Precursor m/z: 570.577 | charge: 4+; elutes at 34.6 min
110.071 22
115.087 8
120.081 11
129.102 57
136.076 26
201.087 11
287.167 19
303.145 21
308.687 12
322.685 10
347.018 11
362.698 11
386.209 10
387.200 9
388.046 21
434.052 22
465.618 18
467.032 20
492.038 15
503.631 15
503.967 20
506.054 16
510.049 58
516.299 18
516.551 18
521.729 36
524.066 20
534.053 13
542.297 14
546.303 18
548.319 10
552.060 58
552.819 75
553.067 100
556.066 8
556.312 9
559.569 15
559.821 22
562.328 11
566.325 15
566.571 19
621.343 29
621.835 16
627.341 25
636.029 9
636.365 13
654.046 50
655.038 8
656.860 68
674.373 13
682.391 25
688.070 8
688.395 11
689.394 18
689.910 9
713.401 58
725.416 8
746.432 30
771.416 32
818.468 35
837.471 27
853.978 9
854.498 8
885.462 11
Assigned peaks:
136.076	Imm-Y
201.087	y2-17
287.167	b4^2+
303.145	b2-17
322.685	b5^2+
362.698	b6-17^2+
386.209	y7^2+
465.618	b12^3+
503.631	b13^3+
503.967	b13^3+ M+1
546.303	y5
566.325	p-17^4+
566.571	p-17^4+ M+1
621.343	y11^2+
627.341	b5-17
636.029	b17^3+
636.365	b17^3+ M+1
654.046	y18^3+
656.860	y12^2+
688.070	b18^3+
713.401	y13^2+
746.432	b13-17^2+
771.416	y7
818.468	y15^2+
837.471	b7-17
853.978	y16^2+
854.498	b7
885.462	y8
Sequences that fit:
1) YRPRAPIIAVTRNPQTARQA (99%)
Elemental formula: C99H167N35O27 | Share of listed intensity explained: 43% | Backbone bonds with an ion: 11 of 19 | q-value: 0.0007 | Protein match: Pyruvate kinase PKM (PKM, P14618) | Position in protein: 444-463 | Protein's organism: Homo sapiens | Order not fixed by the main ion series: Y1-R2, P3-R4, P6-I7, V10-R12, P14-Q15, T16-A17, Q19-A20

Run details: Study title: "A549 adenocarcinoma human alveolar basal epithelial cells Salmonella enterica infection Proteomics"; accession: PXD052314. The study covers Escherichia coli and Homo sapiens. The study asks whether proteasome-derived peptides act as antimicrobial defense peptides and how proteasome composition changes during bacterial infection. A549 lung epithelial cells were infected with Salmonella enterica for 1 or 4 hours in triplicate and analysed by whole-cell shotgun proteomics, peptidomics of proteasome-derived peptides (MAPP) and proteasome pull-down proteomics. Experimental condition: strain: A549; material: cells. Digestion protocol: none (no protease). The spectra come from Orbitrap Exploris 480, and fragmentation was by HCD.